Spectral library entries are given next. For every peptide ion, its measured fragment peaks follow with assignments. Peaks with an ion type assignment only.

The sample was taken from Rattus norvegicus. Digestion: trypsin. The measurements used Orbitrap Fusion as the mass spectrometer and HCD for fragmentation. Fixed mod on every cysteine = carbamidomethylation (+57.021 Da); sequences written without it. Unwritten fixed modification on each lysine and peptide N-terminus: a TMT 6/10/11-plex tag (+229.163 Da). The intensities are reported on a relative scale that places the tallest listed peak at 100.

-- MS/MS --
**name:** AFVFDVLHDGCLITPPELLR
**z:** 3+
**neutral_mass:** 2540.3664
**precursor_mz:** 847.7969
MZ	abundance	ion
120.081	9	immonium F
158.092	3	y1-NH3
171.113	2	int. TP-CO
175.119	15	y1
195.113	2	int. PP
199.108	2	int. TP
219.149	2	int. FV-CO
223.155	2	int. LH-CO
227.103	5	int. PE
230.170	14	cleaved tag
247.144	1	int. FV
251.150	5	int. LH
253.093	15	int. HD
263.103	4	int. FD
271.177	2	y2-NH3
273.213	5	a1
288.203	2	y2
296.161	2	int. TPP
301.208	12	b1
310.115	3	int. HDG
324.156	7	int. PPE
331.143	2	int. GCL
333.087	4	int. DGC
340.187	6	int. PEL
362.172	2	int. VFD
366.178	4	int. LHD
401.288	9	y3
409.245	3	int. ITPP
420.282	5	a2
425.204	2	int. TPPE
437.240	6	int. PPEL
448.276	20	b2
453.272	1	int. PELL
470.146	5	int. HDGC
519.350	5	a3
530.330	2	y4
547.345	26	b3
550.324	5	int. PPELL
579.830	3	b8(2+)
610.357	2	y5-NH3
627.383	6	y5
637.343	10	b9(2+)
665.855	6	b10(2+)
666.419	1	a4
694.414	8	b4
707.409	11	y6-NH3
724.436	29	y6
745.870	7	b11(2+)
802.413	2	b12(2+)
809.440	100	b5
825.483	14	y7
880.514	6	a6
908.509	35	b6
938.567	13	y8
993.599	2	a7
1021.593	22	b7
1051.651	7	y9
1211.682	3	y10
1268.703	15	y11
1383.731	11	y12
1520.788	3	y13
Confidence: confident

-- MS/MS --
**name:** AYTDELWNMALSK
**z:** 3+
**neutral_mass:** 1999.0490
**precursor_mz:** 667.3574
MZ	abundance	ion
136.076	5	immonium Y
159.092	85	immonium W
201.123	3	int. LS
218.096	2	int. NM-CO
230.170	60	cleaved tag
246.091	6	int. NM
273.212	3	a1
301.129	10	int. WN
301.207	8	b1
317.128	3	int. NMA
376.276	43	y1
436.276	2	a2
445.298	2	y2-H2O
463.308	74	y2
464.271	9	b2
565.319	7	b3
576.392	50	y3
629.419	2	y4-H2O
647.429	40	y4
662.336	2	b4-H2O
680.346	54	b4
778.469	11	y5
781.393	18	a5
809.388	100	b5
892.512	9	y6
894.477	16	a6
904.462	6	b6-H2O
922.472	90	b6
1080.556	3	a7
1108.551	7	b7
1222.593	7	b8
Confidence: confident

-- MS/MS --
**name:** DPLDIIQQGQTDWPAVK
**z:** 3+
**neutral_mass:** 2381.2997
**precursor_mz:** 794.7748
MZ	abundance	ion
141.102	5	int. PA-CO
159.091	16	immonium W
169.097	6	int. PA
186.087	6	int. QG
230.170	32	cleaved tag
242.150	4	int. IQ
314.145	5	int. QQG
322.221	4	y4(2+)
326.171	4	int. PLD
345.197	25	b1
376.276	46	y1
439.255	3	int. PLDI
442.250	4	b2
475.344	21	y2
527.340	3	a3
546.381	13	y3
555.334	6	b3
643.434	70	y4
670.361	100	b4
755.450	4	a5
783.445	48	b5
829.514	7	y5
868.534	3	a6
896.529	23	b6
944.540	4	y6
996.593	2	a7
1024.587	11	b7
1045.588	2	y7
1152.642	2	b8
Confidence: confident